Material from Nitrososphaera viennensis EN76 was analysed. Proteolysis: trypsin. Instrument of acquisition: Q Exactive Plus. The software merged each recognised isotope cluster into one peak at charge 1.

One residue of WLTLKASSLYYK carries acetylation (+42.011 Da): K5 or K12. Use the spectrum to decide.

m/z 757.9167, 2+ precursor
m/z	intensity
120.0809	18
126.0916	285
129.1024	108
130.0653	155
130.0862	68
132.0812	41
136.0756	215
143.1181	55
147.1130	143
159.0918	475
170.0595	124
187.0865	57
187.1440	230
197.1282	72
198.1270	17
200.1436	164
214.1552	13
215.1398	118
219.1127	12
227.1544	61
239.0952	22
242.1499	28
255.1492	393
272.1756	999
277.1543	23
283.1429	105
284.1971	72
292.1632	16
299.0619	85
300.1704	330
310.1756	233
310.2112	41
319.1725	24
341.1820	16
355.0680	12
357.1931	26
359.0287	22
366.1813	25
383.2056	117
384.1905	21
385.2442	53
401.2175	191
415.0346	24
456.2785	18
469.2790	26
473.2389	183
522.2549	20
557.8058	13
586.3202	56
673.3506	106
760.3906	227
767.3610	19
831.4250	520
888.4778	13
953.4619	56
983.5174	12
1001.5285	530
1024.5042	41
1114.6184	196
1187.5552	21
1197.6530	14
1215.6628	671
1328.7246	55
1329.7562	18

Agreement with y2+ at 310.1756, y6+ at 760.3906 and y7+ at 831.4250 is found for K5 but not for K12. The peptide is WLTLK(ac)ASSLYYK; the site is K5.

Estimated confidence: probable
Peak assignments: 147.1130 y1+, 310.1756 y2+, 473.2389 y3+, 586.3202 y4+, 673.3506 y5+, 760.3906 y6+, 831.4250 y7+, 1001.5285 y8+, 1114.6184 y9+, 557.8058 y9++, 1215.6628 y10+, 1328.7246 y11+, 300.1704 b2+, 401.2175 b3+, 129.1024 y1-H2O+, 130.0862 y1-NH3+, 292.1632 y2-H2O+, 983.5174 y8-H2O+, 1197.6530 y10-H2O+, 383.2056 b3-H2O+, 272.1756 a2+, 187.1440 int(LT-CO), 197.1282 int(LT-H2O), 214.1552 int(K(ac)A-CO), 215.1398 int(LT), 242.1499 int(K(ac)A), 277.1543 int(LY), 284.1971 int(LK(ac)), 385.2442 int(TLK(ac)), 456.2785 int(TLK(ac)A), 126.0916 Imm-K(ac)-NH3, 136.0756 Imm-Y, 143.1181 Imm-K(ac), 159.0918 Imm-W